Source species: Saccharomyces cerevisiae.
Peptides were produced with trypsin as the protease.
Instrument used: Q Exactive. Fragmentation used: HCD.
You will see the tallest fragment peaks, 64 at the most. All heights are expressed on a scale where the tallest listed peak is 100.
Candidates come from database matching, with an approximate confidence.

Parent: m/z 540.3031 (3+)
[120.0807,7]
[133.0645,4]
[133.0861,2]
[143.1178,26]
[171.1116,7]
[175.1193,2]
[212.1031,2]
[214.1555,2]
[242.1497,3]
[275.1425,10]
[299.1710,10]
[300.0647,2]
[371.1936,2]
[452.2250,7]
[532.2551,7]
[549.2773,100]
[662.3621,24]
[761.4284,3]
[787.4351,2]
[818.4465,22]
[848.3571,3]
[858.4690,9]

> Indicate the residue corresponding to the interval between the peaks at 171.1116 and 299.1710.
Difference 128.0594, in line with glutamine (Q) (residue mass 128.0586).

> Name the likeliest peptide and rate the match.
1. GIQIEFLGVLPNYR, 0.99

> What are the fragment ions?
120.08  imm(F)
143.12  a2
171.11  b2
175.12  y1
212.10  int(PN)
214.16  int(IQ-28)
242.15  int(IQ)
275.14  y4^2
299.17  b3
371.19  int(QIE)
452.23  y3
532.26  y4-17
549.28  y4
662.36  y5
761.43  y6
818.45  y7
858.47  b8

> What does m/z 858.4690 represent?
The m/z 858.4690 peak is b8, meaning the first 8 residues (GIQIEFLG), charge 1+.

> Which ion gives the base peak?
m/z 549.2773 corresponds to y4, i.e. the last 4 residues (PNYR), charge 1+.

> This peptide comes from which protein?
N-alpha-acetyltransferase NAT5 (NAT5, Q08689), residues 90 to 103.